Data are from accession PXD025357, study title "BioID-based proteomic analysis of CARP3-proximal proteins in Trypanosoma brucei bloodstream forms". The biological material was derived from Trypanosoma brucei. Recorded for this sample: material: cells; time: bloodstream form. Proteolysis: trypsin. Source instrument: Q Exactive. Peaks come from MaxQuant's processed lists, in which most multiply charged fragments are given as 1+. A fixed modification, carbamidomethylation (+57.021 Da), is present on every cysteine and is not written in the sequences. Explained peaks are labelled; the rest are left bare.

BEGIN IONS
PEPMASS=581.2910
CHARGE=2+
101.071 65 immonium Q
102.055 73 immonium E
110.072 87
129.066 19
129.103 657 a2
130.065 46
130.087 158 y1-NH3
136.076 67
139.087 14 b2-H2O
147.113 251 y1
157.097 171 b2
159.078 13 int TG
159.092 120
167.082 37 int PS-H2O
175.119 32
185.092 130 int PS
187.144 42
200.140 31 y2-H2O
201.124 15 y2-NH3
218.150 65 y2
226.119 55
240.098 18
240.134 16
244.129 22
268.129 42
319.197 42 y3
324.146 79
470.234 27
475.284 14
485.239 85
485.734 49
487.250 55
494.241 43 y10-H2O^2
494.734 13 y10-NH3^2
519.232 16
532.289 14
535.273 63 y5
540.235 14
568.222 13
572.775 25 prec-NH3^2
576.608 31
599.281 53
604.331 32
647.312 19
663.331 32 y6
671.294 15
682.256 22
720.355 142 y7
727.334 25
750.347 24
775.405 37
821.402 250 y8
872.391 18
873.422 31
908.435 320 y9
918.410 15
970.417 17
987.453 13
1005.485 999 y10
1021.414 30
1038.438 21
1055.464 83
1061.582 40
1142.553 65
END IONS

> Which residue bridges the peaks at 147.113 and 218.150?
Peak-to-peak difference 71.037; matches alanine (A), residue mass 71.037.

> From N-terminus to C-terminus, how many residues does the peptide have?
It contains 12 residues.

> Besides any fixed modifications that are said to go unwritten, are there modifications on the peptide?
No, nothing to report.

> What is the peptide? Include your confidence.
1. GVPSTGQSETAK: very high, 99%

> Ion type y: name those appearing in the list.
y1, y2, y3, y5, y6, y7, y8, y9 and y10.